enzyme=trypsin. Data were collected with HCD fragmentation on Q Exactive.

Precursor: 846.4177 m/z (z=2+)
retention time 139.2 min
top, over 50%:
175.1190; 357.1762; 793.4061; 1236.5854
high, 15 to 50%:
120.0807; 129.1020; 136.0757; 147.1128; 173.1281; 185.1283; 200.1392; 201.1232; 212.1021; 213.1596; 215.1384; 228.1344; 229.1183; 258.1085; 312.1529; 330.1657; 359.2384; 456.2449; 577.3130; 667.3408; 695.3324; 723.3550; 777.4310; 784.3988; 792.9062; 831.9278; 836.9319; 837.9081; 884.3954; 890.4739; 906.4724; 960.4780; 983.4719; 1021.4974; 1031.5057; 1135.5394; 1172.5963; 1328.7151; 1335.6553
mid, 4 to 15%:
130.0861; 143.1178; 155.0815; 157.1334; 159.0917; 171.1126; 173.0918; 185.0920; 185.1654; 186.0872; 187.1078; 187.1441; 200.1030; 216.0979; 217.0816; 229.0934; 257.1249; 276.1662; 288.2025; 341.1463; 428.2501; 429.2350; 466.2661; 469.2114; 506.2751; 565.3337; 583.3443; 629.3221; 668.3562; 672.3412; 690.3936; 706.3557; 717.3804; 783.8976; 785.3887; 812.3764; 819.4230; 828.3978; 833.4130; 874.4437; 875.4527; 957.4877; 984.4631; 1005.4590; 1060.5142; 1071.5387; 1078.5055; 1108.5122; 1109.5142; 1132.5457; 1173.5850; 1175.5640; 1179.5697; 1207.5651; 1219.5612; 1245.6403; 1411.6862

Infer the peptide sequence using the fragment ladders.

Charge 2+ and m/z 846.4177 put the neutral mass of the precursor at 1690.821 Da.

y ladder, read from the C-terminal end, beginning with water plus a proton (19.018):
y1 175.1190: +156.1012 = R
y2 288.2025: +113.0835 = L/I
y3 359.2384: +71.0359 = A
y4 506.2751: +147.0367 = M(+15.99)
y5 577.3130: +71.0379 = A
y6 690.3936: +113.0806 = L/I
y7 777.4310: +87.0374 = S
y8 906.4724: +129.0414 = E
y9 1021.4974: +115.0250 = D
y10 1135.5394: +114.0420 = N
y11 1236.5854: +101.0460 = T
y12 1335.6553: +99.0699 = V
Last y ion to MH+: 356.17 = residues left unassigned

b series from the N-terminal end, starting value H+ (1.007):
b2 229.1183: +228.1110 = tentatively D + L/I, or E + V, or M + P, order unknown
b3 357.1762: +128.0579 = Q
b4 456.2449: +99.0687 = V

From these steps alone: (228.1110 Da)QVTNDESLAM(+15.99)ALR. L is written for L/I.

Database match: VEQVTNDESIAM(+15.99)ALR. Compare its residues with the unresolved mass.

VE weighs 228.111, for the gap of 228.1110.
Total: 1690.820 Da calculated, 1690.821 Da from the precursor.

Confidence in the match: confident
Marked peaks: y1 (175.1190), a2 (201.1232), b2 (229.1183), y2 (288.2025), int. ESI-18 (312.1529), int. ESI (330.1657), b3 (357.1762), y3 (359.2384), a4 (428.2501), b4 (456.2449), y4 (506.2751), y5 (577.3130), y6 (690.3936), y13-18^2+ (723.3550), y7 (777.4310), precursor-17^2+ (837.9081), y8 (906.4724), y9 (1021.4974), y10-64 (1071.5387), y10 (1135.5394), y11-64 (1172.5963), y11-17 (1219.5612), y11 (1236.5854), y12 (1335.6553)